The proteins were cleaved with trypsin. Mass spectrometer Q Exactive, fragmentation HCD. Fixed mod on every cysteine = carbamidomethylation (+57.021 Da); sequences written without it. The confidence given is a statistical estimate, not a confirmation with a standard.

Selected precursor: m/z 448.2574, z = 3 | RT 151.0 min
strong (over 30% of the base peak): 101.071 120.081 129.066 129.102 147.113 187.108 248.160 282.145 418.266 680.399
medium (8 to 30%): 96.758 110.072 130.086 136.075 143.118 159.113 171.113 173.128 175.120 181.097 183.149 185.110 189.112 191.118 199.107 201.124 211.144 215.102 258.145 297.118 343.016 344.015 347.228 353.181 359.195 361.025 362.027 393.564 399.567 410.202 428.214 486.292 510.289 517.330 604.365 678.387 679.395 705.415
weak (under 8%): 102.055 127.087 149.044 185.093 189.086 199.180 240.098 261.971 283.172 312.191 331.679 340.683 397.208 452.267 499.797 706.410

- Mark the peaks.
  101.071	a2
129.066	b2
129.102	y1-H2O
130.086	y1-NH3
147.113	y1
201.124	y4-NH3++
248.160	y2
258.145	SVA internal
312.191	TPL internal
347.228	y3
359.195	TSVA internal
397.208	PTTP internal
410.202	b5-H2O
418.266	y4
428.214	b5
499.797	y10-H2O++
510.289	PTTPL internal
517.330	y5
604.365	y6
705.415	y7

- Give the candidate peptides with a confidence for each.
  GAPTTPLTSVAVTK 99%

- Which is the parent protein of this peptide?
  aldehyde dehydrogenase (NAD(+)) (TRIADDRAFT_35608, B3RRD4, Trichoplax adhaerens), residues 188 to 201.

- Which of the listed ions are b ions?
  b2 and b5.

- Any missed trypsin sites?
  There are none.